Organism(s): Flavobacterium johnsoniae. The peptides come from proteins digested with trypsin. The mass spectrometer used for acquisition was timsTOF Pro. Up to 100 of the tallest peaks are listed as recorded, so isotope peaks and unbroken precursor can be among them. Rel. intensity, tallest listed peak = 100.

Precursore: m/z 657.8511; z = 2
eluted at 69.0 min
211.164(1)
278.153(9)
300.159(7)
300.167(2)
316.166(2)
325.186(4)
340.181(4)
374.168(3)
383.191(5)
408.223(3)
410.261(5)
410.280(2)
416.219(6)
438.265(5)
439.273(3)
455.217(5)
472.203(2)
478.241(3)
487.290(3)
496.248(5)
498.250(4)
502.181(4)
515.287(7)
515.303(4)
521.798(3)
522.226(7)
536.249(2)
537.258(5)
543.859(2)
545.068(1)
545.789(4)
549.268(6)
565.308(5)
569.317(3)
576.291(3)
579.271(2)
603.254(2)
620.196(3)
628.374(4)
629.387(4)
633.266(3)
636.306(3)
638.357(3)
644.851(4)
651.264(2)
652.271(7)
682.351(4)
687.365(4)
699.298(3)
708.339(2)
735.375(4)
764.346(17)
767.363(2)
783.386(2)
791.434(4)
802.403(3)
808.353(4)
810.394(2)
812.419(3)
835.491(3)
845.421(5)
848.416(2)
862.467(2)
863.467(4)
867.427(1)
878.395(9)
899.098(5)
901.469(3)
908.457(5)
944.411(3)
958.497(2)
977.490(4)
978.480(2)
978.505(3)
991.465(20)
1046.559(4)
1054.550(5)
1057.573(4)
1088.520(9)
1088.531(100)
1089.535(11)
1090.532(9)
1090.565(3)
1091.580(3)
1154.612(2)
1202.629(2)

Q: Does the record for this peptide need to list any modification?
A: No modification to report.

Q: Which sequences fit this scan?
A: LIPINIEDEMK 99%

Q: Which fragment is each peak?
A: 278.153: y2, 522.226: y4, 651.264: y5, 764.346: y6, 878.395: y7, 991.465: y8, 496.248: y8++, 1088.531: y9, 633.266: y5-H2O, 374.168: y6-NH3++, 536.249: y9-NH3++, 325.186: int(PIN), 472.203: int(NIED), 1089.535: y9 13C, 1090.532: y9 13C2

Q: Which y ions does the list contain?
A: y2, y4, y5, y6, y7, y8 and y9.

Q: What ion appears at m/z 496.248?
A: The signal at m/z 496.248 is annotated y8++: the last 8 residues (INIEDEMK), charge 2+.

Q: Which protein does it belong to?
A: DNA gyrase subunit A (gyrA, A0A1J7BSC7), residues 7 to 17.

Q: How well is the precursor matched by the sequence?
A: Theoretical m/z 657.8523; mass error -1.9 ppm.